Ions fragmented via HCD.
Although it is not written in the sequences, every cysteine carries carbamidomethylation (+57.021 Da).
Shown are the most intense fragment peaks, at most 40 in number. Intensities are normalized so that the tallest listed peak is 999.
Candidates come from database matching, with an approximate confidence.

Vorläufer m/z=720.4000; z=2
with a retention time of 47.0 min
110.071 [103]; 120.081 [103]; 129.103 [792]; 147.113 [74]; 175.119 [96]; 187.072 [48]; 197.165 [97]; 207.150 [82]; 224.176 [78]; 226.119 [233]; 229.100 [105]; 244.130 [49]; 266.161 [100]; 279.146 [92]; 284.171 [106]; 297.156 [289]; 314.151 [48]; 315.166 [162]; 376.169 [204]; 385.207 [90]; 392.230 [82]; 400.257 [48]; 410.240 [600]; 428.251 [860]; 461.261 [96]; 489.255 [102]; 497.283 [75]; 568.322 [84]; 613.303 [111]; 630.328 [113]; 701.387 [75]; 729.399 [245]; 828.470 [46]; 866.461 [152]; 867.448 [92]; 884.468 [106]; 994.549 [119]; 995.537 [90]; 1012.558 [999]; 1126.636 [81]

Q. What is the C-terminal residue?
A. K (lysine).

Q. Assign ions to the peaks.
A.
ion	m/z
y1	147.113
y2	284.171
y4	497.283
y5	568.322
y7	828.470
y9	1012.558
b2	187.072
b3	315.166
b4	428.251
y1-H2O	129.103
y2-H2O	266.161
y9-H2O	994.549
y9-NH3	995.537
b3-H2O	297.156
b4-H2O	410.240
a4	400.257
int. DK	244.130
int. PSFLAN	630.328
immonium H	110.071
immonium F	120.081

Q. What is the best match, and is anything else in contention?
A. ADKLPSFLANVHK
Certainty: 0.90
Lower-ranked matches: nothing close

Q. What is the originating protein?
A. N-acetylgalactosamine kinase (GALK2, Q01415), residues 414 to 426.

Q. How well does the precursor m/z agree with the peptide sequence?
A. m/z (calc) = 720.4039; error = -5.4 ppm.